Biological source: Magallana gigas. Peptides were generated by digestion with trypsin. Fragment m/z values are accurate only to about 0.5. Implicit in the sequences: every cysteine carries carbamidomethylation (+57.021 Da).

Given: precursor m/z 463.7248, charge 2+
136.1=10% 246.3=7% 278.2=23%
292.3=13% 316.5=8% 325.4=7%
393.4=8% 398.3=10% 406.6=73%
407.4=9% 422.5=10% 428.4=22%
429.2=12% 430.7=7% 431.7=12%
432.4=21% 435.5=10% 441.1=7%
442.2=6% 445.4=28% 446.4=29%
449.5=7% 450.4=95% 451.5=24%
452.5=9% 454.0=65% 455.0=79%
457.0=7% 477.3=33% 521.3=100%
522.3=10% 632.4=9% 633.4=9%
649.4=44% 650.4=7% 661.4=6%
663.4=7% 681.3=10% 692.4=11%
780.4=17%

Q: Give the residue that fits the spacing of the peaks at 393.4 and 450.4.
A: The gap is 57.0, which matches glycine (G), residue mass 57.0.

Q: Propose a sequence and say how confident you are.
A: GGYQAGM(ox)VK
Estimated confidence: secure

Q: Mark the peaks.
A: 136.1 = imm Y, 246.3 = y2, 278.2 = b3, 325.4 = y6²⁺, 393.4 = y3, 406.6 = y7²⁺, 435.5 = y8²⁺, 450.4 = y4, 451.5 = y4 M+1, 455.0 = precursor-H2O²⁺, 477.3 = b5, 521.3 = y5, 522.3 = y5 M+1, 632.4 = y6-NH3, 649.4 = y6, 650.4 = y6 M+1, 663.4 = b7-H2O, 681.3 = b7, 780.4 = b8